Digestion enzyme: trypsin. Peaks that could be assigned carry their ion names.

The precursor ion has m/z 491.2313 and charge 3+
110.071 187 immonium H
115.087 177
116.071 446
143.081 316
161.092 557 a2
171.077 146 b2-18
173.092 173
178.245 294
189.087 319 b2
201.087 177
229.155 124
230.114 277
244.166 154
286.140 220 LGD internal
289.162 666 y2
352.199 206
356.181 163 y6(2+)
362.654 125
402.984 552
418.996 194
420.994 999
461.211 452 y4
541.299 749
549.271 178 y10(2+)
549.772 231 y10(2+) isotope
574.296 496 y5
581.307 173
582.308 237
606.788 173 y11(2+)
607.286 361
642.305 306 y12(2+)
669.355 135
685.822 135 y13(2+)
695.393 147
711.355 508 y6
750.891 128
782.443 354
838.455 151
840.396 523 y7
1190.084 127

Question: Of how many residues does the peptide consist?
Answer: It contains 14 residues.

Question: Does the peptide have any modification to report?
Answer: No, none to report.

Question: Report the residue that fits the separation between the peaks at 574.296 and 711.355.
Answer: Delta = 137.059; match: histidine (H) (residue mass 137.059).

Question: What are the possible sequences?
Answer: TSADGSIEHLGDNR
Confidence: 99%

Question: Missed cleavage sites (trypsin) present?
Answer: It has none.

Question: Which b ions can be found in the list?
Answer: b2.

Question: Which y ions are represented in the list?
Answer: y2, y4, y5, y6, y7, y10, y11, y12 and y13.

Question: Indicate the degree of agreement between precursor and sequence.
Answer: Calculated m/z 491.2306 implies an error of +1.5 ppm.